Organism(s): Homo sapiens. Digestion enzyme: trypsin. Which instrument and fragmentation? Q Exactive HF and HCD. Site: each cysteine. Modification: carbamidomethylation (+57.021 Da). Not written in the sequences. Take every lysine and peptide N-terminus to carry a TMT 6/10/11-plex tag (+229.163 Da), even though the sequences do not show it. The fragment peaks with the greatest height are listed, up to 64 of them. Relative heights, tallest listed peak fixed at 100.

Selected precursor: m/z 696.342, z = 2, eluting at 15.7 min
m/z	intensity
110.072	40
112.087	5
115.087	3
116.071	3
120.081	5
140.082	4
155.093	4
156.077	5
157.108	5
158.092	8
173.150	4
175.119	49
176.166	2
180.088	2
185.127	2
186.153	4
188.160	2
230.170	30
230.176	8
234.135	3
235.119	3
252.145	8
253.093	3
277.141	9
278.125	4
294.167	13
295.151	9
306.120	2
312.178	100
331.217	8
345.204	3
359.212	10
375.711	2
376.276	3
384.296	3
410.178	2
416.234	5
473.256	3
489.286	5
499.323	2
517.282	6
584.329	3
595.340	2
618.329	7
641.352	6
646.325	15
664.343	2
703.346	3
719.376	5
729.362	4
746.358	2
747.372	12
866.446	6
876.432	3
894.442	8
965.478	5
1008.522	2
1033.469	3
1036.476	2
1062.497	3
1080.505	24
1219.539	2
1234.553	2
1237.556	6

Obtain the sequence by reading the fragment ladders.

The precursor ion at m/z 696.342 carries charge 2+, so its neutral mass is 1390.669 Da.

The y ions, taken from the C-terminus, build up from water plus a proton (19.018):
y1 175.119: +156.101 = R
y2 312.178: +137.059 = H
y 746.358: +434.180 = a gap that this step does not resolve
y 1033.469: +287.111 = a gap, perhaps T + W
Delta mass, final y ion to intact peptide (MH+): 358.21 = E with the terminal +229.16

b ladder, starting at 1.007 for a proton, read from the N-terminus:
b1 359.212: +358.205 = E with the terminal +229.16
b2 416.234: +57.022 = G
b3 517.282: +101.048 = T
b4 646.325: +129.043 = E
b5 747.372: +101.047 = T
b6 894.442: +147.070 = F
b7 965.478: +71.036 = A
b8 1080.505: +115.027 = D
Subtract the last b ion from the whole peptide (MH+, less water): 293.16 = a gap, perhaps H + R

The peptide comes out as EGTETFADHR, calculated mass 1390.668 Da.

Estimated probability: 99%
Fragment annotation:
175.12,y1+
312.18,y2+
746.36,y6+
1033.47,y9+
359.21,b1+
416.23,b2+
517.28,b3+
646.33,b4+
747.37,b5+
894.44,b6+
965.48,b7+
1080.51,b8+
157.11,y1-H2O+
158.09,y1-NH3+
294.17,y2-H2O+
295.15,y2-NH3+
410.18,y3-NH3+
729.36,b5-H2O+
876.43,b6-H2O+
1062.50,b8-H2O+
331.22,a1+
489.29,a3+
618.33,a4+
719.38,a5+
866.45,a6+
253.09,int. DH
110.07,imm. H
112.09,imm. R-NH3
120.08,imm. F
230.17,intact tag